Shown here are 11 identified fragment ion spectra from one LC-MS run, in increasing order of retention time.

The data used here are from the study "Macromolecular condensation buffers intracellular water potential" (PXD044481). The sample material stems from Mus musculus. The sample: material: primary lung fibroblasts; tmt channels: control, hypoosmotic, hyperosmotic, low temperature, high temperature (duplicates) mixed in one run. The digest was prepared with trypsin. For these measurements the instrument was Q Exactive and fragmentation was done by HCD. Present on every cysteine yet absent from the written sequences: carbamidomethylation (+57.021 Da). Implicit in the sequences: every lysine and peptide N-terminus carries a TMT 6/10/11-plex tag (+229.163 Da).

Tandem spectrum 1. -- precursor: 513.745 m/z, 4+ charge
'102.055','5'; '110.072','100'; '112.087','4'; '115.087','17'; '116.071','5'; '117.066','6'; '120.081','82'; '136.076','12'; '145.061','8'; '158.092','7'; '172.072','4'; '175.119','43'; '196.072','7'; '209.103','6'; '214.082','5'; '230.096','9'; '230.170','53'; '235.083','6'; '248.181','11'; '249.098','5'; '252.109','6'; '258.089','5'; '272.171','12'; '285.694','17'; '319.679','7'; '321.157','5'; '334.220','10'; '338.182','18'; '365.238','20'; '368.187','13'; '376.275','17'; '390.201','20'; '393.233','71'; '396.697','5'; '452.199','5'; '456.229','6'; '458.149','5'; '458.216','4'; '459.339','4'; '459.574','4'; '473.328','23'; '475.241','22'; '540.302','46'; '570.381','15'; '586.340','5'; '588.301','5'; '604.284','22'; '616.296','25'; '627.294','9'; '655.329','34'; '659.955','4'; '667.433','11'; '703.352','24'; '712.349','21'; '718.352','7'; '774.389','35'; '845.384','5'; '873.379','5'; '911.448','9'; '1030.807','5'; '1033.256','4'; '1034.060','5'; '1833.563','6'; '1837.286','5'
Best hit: YFDGSGGNNHAVEHYR - 99%
Order not shown by the fragments: G6-N9
Fragment annotation: 102.055 [imm(E)]; 110.072 [imm(H)]; 112.087 [imm(R-NH3)]; 117.066 [internal-GS-CO]; 120.081 [imm(F)]; 136.076 [imm(Y)]; 145.061 [internal-GS]; 158.092 [y1-NH3]; 172.072 [internal-GN]; 175.119 [y1]; 209.103 [internal-HA]; 230.170 [tag ion]; 252.109 [internal-NH]; 321.157 [y2-NH3]; 338.182 [y2]; 365.238 [a1]; 393.233 [b1]; 456.229 [y7++]; 458.216 [y3-NH3]; 475.241 [y3]; 540.302 [b2]; 604.284 [y4]; 627.294 [y11++]; 655.329 [b3]; 703.352 [y5]; 712.349 [b4]; 774.389 [y6]; 911.448 [y7]

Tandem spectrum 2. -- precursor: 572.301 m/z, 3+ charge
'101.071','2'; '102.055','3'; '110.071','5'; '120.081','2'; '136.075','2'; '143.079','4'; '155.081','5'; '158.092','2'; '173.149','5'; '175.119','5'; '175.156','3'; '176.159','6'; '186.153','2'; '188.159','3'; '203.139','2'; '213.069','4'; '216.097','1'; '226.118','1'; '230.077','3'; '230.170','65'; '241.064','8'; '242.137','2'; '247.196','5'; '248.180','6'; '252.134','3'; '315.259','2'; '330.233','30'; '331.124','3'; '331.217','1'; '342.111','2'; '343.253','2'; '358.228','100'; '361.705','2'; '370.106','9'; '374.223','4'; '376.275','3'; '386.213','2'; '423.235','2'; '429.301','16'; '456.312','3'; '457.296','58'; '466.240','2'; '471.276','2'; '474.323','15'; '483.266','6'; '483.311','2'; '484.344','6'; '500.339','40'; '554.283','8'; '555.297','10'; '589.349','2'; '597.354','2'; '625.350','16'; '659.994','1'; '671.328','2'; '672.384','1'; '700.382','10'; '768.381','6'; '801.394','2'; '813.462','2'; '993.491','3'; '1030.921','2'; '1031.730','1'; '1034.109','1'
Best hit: SGPPGPPGAPGMPPGGR - 90%
Order not shown by the fragments: S1-G2, P4-G5, P7-A9, G11-M12, P14-G16
Fragment annotation: 158.092 [y1-NH3]; 175.119 [y1]; 230.170 [tag ion]; 242.137 [y5++]; 374.223 [b2]; 386.213 [y4]; 466.240 [y5-NH3]; 471.276 [b3]; 483.266 [y5]; 597.354 [a5]; 625.350 [b5]; 671.328 [y7]; 768.381 [y8]; 993.491 [y11]

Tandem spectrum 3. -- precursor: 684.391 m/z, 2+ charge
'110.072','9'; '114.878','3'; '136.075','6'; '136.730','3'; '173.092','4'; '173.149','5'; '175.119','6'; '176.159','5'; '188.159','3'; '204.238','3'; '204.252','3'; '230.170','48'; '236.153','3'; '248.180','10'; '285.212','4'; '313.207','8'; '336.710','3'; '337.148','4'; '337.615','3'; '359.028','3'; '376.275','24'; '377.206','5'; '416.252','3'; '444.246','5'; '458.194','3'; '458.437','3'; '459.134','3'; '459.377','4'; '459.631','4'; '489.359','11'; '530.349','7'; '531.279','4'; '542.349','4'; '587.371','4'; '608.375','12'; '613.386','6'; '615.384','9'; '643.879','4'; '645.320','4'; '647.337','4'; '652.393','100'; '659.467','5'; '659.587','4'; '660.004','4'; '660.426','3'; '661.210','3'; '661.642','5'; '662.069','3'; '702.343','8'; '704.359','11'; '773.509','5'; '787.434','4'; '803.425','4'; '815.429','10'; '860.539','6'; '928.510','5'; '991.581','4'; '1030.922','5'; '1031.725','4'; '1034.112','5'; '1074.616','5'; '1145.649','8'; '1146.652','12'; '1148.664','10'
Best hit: M[+15.9949]MSNGILK - 90%
Order not shown by the fragments: G5-I6
Fragment annotation: 230.170 [tag ion]; 376.275 [y1]; 377.206 [b1]; 444.246 [b2-CH4SO]; 489.359 [y2]; 531.279 [b3-CH4SO]; 645.320 [b4-CH4SO]; 652.393 [precursor-CH4SO++]; 659.467 [y4]; 702.343 [b5-CH4SO]; 773.509 [y5]; 815.429 [b6-CH4SO]; 860.539 [y6]; 928.510 [b7-CH4SO]; 991.581 [y7]

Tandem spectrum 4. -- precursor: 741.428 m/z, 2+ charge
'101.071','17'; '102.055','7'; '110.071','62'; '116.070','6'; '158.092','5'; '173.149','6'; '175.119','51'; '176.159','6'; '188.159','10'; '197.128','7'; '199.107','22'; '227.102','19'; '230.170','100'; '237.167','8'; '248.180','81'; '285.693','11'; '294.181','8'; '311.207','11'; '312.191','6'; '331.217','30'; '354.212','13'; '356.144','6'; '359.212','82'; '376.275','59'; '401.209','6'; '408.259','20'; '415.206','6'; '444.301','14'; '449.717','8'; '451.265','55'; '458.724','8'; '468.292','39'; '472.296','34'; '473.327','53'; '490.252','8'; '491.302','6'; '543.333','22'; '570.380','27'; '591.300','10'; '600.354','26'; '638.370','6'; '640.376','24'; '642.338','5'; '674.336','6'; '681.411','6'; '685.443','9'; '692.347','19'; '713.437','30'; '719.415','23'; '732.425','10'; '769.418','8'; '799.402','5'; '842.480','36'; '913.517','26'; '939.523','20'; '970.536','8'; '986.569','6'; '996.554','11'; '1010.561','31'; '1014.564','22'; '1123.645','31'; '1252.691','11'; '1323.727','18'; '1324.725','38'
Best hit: EIAGLEATPPVR - 99%
Order not shown by the fragments: P9-V11
Fragment annotation: 102.055 [imm(E)]; 158.092 [y1-NH3]; 175.119 [y1]; 197.128 [internal-PV]; 199.107 [internal-TP]; 230.170 [tag ion]; 294.181 [internal-PPV]; 331.217 [a1]; 354.212 [y3-NH3]; 359.212 [b1]; 444.301 [a2]; 451.265 [y4-NH3]; 468.292 [y4]; 472.296 [b2]; 543.333 [b3]; 600.354 [b4]; 640.376 [y6]; 685.443 [a5]; 713.437 [b5]; 732.425 [precursor-H2O++]; 769.418 [y7]; 842.480 [b6]; 913.517 [b7]; 939.523 [y9]; 986.569 [a8]; 996.554 [b8-H2O]; 1010.561 [y10]; 1014.564 [b8]; 1123.645 [y11]

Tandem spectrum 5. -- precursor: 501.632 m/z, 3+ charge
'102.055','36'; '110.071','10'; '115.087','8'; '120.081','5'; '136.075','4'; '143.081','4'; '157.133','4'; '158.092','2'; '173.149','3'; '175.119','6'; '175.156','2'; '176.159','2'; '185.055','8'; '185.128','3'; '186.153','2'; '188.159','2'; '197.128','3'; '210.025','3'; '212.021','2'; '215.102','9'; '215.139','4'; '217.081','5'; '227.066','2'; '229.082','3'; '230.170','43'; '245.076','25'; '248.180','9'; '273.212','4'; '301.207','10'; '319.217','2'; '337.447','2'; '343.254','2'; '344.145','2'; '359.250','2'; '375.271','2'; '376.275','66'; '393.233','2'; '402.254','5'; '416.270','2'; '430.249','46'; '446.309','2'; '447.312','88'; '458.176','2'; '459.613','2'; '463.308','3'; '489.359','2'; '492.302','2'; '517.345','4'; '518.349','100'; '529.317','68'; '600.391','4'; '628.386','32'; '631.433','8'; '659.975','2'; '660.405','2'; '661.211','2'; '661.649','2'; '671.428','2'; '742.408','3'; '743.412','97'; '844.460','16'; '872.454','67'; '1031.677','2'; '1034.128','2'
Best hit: AEVVDEIAAK - 99%
Order not shown by the fragments: none
Fragment annotation: 102.055 [imm(E)]; 115.087 [internal-AA-CO]; 143.081 [internal-AA]; 157.133 [internal-IA-CO]; 185.128 [internal-IA]; 215.102 [internal-VD]; 217.081 [internal-DE-CO]; 227.066 [internal-DE-H2O]; 230.170 [tag ion]; 245.076 [internal-DE]; 273.212 [a1]; 301.207 [b1]; 344.145 [internal-VDE]; 359.250 [y1-NH3]; 376.275 [y1]; 402.254 [a2]; 430.249 [b2]; 447.312 [y2]; 518.349 [y3]; 529.317 [b3]; 600.391 [a4]; 628.386 [b4]; 631.433 [y4]; 743.412 [b5]; 844.460 [a6]; 872.454 [b6]

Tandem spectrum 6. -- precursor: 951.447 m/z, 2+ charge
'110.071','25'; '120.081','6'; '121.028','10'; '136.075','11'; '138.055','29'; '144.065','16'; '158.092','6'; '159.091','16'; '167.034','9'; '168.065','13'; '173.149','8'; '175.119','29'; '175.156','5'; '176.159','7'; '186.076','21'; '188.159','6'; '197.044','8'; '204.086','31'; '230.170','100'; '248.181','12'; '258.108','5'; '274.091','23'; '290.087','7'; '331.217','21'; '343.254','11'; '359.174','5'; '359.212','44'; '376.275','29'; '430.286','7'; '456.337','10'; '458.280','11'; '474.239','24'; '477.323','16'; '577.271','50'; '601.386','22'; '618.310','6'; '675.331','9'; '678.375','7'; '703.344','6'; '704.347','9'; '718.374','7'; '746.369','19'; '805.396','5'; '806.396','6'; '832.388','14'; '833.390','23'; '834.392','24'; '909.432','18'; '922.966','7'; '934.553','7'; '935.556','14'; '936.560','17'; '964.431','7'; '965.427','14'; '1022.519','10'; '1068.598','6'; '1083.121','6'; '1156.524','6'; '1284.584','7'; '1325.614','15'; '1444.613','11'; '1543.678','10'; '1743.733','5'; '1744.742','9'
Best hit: EVCGAYLSTDWSER - 99%
Order not shown by the fragments: S8-D10, W11-E13
Fragment annotation: 136.075 [imm(Y)]; 158.092 [y1-NH3]; 159.091 [imm(W)]; 175.119 [y1]; 230.170 [tag ion]; 331.217 [a1]; 359.212 [b1]; 430.286 [a2]; 458.280 [b2]; 577.271 [y4]; 618.310 [b3]; 675.331 [b4]; 718.374 [a5]; 746.369 [b5]; 909.432 [b6]; 1022.519 [b7]; 1156.524 [y9]; 1284.584 [y11]; 1325.614 [b10]; 1444.613 [y12]; 1543.678 [y13]

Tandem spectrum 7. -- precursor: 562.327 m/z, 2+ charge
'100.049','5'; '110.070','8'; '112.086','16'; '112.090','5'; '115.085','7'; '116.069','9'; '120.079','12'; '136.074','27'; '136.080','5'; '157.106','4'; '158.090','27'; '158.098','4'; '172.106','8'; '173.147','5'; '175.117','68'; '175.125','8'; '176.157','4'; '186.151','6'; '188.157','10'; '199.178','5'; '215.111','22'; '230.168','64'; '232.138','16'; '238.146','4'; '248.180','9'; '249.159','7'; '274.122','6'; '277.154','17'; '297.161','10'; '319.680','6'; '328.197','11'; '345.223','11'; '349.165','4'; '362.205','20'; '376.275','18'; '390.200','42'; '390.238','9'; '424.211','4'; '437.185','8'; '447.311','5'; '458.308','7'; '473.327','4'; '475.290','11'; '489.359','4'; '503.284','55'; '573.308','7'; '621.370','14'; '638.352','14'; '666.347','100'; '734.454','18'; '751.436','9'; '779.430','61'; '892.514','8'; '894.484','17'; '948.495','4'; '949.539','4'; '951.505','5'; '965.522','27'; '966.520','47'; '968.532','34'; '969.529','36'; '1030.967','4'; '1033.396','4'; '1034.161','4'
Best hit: CLYLIGR - 99%
Order not shown by the fragments: none
Fragment annotation: 112.086 [imm(R-NH3)]; 136.074 [imm(Y)]; 157.106 [y1-H2O]; 158.090 [y1-NH3]; 175.117 [y1]; 215.111 [y2-NH3]; 230.168 [tag ion]; 232.138 [y2]; 249.159 [internal-LY-CO]; 277.154 [internal-LY]; 328.197 [y3-NH3]; 345.223 [y3]; 362.205 [a1]; 390.200 [b1]; 390.238 [internal-LYL]; 458.308 [y4]; 475.290 [a2]; 503.284 [b2]; 621.370 [y5]; 638.352 [a3]; 666.347 [b3]; 734.454 [y6]; 751.436 [a4]; 779.430 [b4]; 892.514 [b5]; 949.539 [b6]

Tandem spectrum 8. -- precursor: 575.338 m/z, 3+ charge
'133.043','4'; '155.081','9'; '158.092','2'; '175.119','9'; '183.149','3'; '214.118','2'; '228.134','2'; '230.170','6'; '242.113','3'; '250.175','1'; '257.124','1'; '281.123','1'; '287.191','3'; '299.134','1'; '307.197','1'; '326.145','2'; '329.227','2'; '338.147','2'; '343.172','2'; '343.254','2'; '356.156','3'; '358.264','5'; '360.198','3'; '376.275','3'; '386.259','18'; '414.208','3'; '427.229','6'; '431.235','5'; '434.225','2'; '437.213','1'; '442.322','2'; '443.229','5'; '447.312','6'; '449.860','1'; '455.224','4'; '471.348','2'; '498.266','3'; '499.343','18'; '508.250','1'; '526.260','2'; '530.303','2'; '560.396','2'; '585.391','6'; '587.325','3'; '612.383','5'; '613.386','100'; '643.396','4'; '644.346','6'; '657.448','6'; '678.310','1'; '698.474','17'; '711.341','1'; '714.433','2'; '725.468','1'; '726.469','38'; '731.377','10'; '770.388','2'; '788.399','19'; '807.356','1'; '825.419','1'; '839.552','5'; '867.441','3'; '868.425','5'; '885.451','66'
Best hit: GVINIIPGSGGVAGQR - 99%
Order not shown by the fragments: G14-Q15
Fragment annotation: 155.081 [internal-PG]; 158.092 [y1-NH3]; 175.119 [y1]; 214.118 [internal-GGV]; 228.134 [internal-IN]; 230.170 [tag ion]; 242.113 [internal-PGS]; 257.124 [internal-AGQ]; 287.191 [b1]; 299.134 [internal-PGSG]; 343.172 [y3-NH3]; 356.156 [internal-PGSGG]; 358.264 [a2]; 360.198 [y3]; 386.259 [b2]; 414.208 [y4-NH3]; 431.235 [y4]; 434.225 [y10-H2O++]; 443.229 [y10++]; 455.224 [internal-PGSGGV]; 471.348 [a3]; 499.343 [b3]; 530.303 [y5]; 585.391 [a4]; 587.325 [y6]; 613.386 [b4]; 644.346 [y7]; 698.474 [a5]; 726.469 [b5]; 731.377 [y8]; 770.388 [y9-H2O]; 788.399 [y9]; 839.552 [b6]; 867.441 [y10-H2O]; 868.425 [y10-NH3]; 885.451 [y10]

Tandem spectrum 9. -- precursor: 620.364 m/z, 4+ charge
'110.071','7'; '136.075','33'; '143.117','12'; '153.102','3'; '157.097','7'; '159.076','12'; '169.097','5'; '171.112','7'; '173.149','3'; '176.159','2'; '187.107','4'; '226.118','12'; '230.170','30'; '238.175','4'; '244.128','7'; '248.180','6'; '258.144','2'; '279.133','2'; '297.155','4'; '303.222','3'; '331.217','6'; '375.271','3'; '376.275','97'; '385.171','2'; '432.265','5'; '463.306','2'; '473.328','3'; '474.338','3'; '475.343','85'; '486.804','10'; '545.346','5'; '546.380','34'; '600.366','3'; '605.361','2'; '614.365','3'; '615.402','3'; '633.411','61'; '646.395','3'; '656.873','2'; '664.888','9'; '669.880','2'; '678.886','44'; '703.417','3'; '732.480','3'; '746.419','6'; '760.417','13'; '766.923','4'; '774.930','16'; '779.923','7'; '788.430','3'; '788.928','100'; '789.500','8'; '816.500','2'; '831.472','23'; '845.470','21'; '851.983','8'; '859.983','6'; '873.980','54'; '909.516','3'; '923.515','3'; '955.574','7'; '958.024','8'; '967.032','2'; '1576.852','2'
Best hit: TTLTGLRPGTEYGIGVSAVK - 99%
Order not shown by the fragments: P8-T10
Fragment annotation: 136.075 [imm(Y)]; 143.117 [internal-GL-CO]; 157.097 [internal-GV]; 159.076 [internal-TG]; 169.097 [internal-VS-H2O]; 171.112 [internal-GL]; 187.107 [internal-VS]; 226.118 [internal-GVS-H2O]; 230.170 [tag ion]; 238.175 [y2++]; 244.128 [internal-GVS]; 258.144 [internal-VSA]; 303.222 [a1]; 331.217 [b1]; 376.275 [y1]; 385.171 [internal-PGTE]; 432.265 [b2]; 475.343 [y2]; 486.804 [b7++]; 545.346 [b3]; 546.380 [y3]; 605.361 [b10-H2O++]; 614.365 [b10++]; 615.402 [y4-H2O]; 633.411 [y4]; 646.395 [b4]; 669.880 [b11-H2O++]; 678.886 [b11++]; 703.417 [b5]; 732.480 [y5]; 760.417 [b12++]; 779.923 [b13-H2O++]; 788.928 [b13++]; 789.500 [y6]; 816.500 [b6]; 845.470 [b14++]; 873.980 [b15++]; 923.515 [b16++]; 955.574 [b7-NH3]; 958.024 [b17-H2O++]; 967.032 [b17++]; 1576.852 [b13]

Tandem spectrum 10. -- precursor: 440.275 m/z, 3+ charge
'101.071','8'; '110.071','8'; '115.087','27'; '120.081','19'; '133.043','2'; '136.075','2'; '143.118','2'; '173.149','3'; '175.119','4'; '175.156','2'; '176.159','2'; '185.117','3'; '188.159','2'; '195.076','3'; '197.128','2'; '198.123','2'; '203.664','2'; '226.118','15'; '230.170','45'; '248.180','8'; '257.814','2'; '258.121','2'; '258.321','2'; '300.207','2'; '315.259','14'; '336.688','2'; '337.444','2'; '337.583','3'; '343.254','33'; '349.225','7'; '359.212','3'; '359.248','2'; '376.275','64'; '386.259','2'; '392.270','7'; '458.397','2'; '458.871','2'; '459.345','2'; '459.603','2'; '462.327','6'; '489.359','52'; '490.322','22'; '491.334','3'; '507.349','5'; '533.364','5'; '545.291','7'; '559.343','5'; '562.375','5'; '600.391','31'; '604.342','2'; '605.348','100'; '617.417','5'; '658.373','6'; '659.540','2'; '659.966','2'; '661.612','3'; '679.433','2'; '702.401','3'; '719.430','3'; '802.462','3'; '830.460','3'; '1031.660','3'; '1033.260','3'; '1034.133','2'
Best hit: LFDPQLK - 98%
Order not shown by the fragments: none
Fragment annotation: 101.071 [imm(Q)]; 120.081 [imm(F)]; 198.123 [internal-PQ-CO]; 226.118 [internal-PQ]; 230.170 [tag ion]; 315.259 [a1]; 343.254 [b1]; 349.225 [y4-NH3++]; 359.248 [y1-NH3]; 376.275 [y1]; 462.327 [a2]; 489.359 [y2]; 490.322 [b2]; 600.391 [y3-NH3]; 605.348 [b3]; 617.417 [y3]; 702.401 [b4]; 802.462 [a5]; 830.460 [b5]

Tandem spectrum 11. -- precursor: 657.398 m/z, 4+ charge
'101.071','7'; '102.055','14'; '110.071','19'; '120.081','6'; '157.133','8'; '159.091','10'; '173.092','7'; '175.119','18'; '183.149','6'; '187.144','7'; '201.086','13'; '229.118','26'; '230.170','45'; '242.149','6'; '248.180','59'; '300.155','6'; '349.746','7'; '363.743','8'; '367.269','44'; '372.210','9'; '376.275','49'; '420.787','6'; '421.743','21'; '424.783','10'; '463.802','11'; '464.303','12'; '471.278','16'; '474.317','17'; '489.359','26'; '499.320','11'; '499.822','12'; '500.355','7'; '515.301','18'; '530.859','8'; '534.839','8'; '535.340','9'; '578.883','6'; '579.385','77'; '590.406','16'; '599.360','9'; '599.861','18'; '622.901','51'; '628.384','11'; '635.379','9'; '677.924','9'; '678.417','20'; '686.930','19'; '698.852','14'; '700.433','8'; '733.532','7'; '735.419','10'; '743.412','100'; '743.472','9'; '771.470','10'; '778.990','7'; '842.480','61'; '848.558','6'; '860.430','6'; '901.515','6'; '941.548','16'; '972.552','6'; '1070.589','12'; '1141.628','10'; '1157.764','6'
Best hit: DGLLDVVEALQSPLVDKK - 99%
Order not shown by the fragments: D1-L3
Fragment annotation: 101.071 [imm(Q)]; 102.055 [imm(E)]; 173.092 [internal-EA-CO]; 201.086 [internal-EA]; 229.118 [internal-LD]; 230.170 [tag ion]; 242.149 [internal-LQ]; 300.155 [internal-VEA]; 367.269 [y2++]; 376.275 [y1]; 424.783 [y3++]; 474.317 [y4++]; 515.301 [b3]; 530.859 [y5++]; 579.385 [y6++]; 622.901 [y7++]; 628.384 [b4]; 677.924 [y8-H2O++]; 678.417 [y8-NH3++]; 686.930 [y8++]; 733.532 [y2]; 743.412 [b5]; 743.472 [y9++]; 778.990 [y10++]; 842.480 [b6]; 848.558 [y3]; 941.548 [b7]; 1070.589 [b8]; 1141.628 [b9]; 1157.764 [y6]